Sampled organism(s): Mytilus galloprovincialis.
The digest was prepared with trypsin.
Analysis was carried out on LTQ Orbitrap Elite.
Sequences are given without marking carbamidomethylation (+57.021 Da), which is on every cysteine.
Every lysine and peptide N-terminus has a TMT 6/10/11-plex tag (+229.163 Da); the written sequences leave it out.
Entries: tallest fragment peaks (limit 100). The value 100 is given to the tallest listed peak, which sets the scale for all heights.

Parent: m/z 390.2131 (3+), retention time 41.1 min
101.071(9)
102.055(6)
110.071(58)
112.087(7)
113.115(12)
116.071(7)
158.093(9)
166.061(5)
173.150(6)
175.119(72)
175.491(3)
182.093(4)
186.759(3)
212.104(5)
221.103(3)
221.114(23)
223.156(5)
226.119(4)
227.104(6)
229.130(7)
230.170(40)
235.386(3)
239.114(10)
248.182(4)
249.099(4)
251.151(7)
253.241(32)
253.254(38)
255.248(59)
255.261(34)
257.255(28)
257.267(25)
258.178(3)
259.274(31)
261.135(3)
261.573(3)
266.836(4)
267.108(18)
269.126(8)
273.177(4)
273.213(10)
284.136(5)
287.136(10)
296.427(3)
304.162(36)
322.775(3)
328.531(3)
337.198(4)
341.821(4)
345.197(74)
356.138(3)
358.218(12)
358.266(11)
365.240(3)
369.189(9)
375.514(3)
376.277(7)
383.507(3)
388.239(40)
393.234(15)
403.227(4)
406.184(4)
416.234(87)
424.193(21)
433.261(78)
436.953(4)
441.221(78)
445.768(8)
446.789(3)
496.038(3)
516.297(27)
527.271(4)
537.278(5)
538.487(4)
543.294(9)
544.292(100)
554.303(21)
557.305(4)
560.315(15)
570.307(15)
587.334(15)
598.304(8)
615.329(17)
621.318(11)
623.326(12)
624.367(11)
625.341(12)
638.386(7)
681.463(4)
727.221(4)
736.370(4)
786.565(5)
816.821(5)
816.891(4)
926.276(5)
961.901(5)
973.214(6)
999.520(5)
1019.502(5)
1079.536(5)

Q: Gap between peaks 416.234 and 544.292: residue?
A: The gap is 128.058, which matches glutamine (Q), residue mass 128.059.

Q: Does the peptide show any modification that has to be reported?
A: No, there is none to report.

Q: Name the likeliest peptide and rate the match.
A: DAQALHER (prob. 0.99)

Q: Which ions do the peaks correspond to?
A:
101.071 immonium Q
102.055 immonium E
110.071 immonium H
112.087 immonium R-17
158.093 y1-17
175.119 y1
221.114 y3(2+)
223.156 internal LH-28
230.170 intact tag
239.114 internal HE-28
249.099 internal HE-18
251.151 internal LH
267.108 internal HE
287.136 y2-17
304.162 y2
345.197 b1
388.239 a2
416.234 b2
424.193 y3-17
441.221 y3
516.297 a3
527.271 b3-17
537.278 y4-17
544.292 b3
554.303 y4
587.334 a4
598.304 b4-17
615.329 b4
625.341 y5
736.370 y6-17

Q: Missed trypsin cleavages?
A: No, none.